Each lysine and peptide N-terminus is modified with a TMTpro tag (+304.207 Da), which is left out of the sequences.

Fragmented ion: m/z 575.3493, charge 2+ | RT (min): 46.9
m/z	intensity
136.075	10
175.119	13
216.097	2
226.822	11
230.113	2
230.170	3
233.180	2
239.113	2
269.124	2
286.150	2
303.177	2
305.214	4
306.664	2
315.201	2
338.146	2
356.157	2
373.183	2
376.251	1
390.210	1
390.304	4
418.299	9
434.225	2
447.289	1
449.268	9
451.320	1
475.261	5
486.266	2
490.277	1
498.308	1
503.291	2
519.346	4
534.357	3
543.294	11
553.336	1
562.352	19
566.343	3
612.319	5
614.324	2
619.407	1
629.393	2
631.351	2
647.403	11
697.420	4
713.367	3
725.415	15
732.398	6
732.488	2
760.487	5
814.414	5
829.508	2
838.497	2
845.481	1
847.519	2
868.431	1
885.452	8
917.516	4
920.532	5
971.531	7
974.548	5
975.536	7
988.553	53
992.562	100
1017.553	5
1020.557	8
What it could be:
1) ITQLSQR [confident]
Modified residues: only the fixed ones | Chemical formula: C43[13C]7H89N13[15N]2O15 | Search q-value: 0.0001 | Protein: Uncharacterized protein (Bd3261, Q6MIA5) | Observed mass: 1148.684 Da
Fragment assignments: 175.119 = y1+, 303.177 = y2+, 390.210 = y3+, 503.291 = y4+, 631.351 = y5+, 732.398 = y6+, 418.299 = b1+, 519.346 = b2+, 647.403 = b3+, 760.487 = b4+, 847.519 = b5+, 286.150 = y2-NH3+, 373.183 = y3-NH3+, 486.266 = y4-NH3+, 614.324 = y5-NH3+, 629.393 = b3-H2O+, 829.508 = b5-H2O+, 390.304 = a1+, 619.407 = a3+, 732.488 = a4+, 566.343 = precursor-H2O++, 305.214 = intact tag
Likely co-fragmented peptide: GSLYIATTHTQAR (3+), giving 449.268 = b2+, 475.261 = y4+, 562.352 = b3+, 612.319 = y5+, 713.367 = y6+, 725.415 = b4+, 814.414 = y7+, 838.497 = b5+, 885.452 = y8+

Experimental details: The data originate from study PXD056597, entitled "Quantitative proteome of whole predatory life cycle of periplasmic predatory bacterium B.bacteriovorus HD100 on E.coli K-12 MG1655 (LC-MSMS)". Sampled organism(s): Bdellovibrio bacteriovorus HD100. Sample details: strain: HD100 and K-12 MG1655; material: cell pellet; genotype: wild type; medium: Ca/HEPES buffer. The protease used was trypsin. MS instrument: Orbitrap Fusion Lumos.